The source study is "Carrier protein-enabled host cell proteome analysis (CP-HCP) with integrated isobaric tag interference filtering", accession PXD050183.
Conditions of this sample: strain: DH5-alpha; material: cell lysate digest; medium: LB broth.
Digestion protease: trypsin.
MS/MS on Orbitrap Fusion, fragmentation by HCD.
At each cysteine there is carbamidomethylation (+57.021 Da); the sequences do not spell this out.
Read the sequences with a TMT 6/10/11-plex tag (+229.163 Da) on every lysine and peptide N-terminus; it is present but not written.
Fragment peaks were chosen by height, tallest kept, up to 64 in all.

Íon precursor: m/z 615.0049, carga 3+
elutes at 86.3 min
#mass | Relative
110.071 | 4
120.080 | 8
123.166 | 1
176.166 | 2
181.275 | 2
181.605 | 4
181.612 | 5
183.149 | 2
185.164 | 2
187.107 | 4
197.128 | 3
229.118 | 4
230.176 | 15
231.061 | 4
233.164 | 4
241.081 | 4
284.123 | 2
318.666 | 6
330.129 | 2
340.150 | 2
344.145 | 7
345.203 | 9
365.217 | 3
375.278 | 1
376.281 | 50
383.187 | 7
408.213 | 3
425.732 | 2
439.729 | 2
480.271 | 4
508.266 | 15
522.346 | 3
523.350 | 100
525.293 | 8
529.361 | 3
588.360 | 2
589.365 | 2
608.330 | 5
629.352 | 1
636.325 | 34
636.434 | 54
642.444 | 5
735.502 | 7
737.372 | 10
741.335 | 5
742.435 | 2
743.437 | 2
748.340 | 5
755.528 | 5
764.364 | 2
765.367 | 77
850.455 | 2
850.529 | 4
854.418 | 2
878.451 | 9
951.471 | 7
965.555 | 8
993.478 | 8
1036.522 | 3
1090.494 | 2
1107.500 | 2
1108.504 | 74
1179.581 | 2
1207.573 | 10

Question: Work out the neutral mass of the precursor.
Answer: (m/z − 1.00728) × 3 = 1841.993 Da.

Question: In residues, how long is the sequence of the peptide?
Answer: Length: 11 residues.

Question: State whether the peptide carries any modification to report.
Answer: No, there is none to report.

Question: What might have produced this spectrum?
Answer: DYQEIDDVLFK [firm]

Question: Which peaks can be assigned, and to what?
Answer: 120.08 = Imm-F | 229.12 = internal-ID | 231.06 = internal-DD | 330.13 = internal-DDV | 344.15 = internal-IDD | 345.20 = b1 | 376.28 = y1 | 480.27 = a2 | 508.27 = b2 | 523.35 = y2 | 608.33 = a3 | 636.33 = b3 | 636.43 = y3 | 735.50 = y4 | 737.37 = a4 | 748.34 = b4-NH3 | 765.37 = b4 | 850.46 = a5 | 850.53 = y5 | 878.45 = b5 | 965.56 = y6 | 993.48 = b6 | 1090.49 = b7-H2O | 1108.50 = b7 | 1179.58 = a8 | 1207.57 = b8

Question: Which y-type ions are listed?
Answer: y1, y2, y3, y4, y5 and y6.

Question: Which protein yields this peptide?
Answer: Sugar phosphatase YbiV (ybiV, P75792), residues 138 to 148.

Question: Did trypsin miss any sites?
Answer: Missed sites: 0.